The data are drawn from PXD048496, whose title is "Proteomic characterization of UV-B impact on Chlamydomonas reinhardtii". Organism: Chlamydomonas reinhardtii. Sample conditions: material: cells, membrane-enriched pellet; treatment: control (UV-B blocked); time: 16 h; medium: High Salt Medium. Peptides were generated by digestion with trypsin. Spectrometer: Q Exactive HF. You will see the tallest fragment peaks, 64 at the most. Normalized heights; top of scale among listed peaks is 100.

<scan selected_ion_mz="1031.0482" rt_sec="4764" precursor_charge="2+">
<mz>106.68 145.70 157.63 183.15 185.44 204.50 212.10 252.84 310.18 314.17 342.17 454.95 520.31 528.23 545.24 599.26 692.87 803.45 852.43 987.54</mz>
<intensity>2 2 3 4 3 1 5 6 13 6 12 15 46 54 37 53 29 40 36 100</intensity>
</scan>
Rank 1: [+42.0106]-ADLEGALSFKPSPSVPLYK (confidence 0.90)
Chemical formula: C96H149N21O29 | Intensity explained: 61% | Bonds covered: 6 of 18 | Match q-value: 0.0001 | From protein: Galactokinase (CHLRE_17g732300v5, A0A2K3CR25) | Organism: Chlamydomonas reinhardtii | Measured neutral mass: 2060.082 Da | Order not shown by the fragments: A1-L3, E4-G5, L7-K10, P11-V15, P16-L17, Y18-K19
Labelled peaks: 310.18 -> y2; 314.17 -> a3; 342.17 -> b3; 520.31 -> y4; 528.23 -> b5; 599.26 -> b6; 987.54 -> y9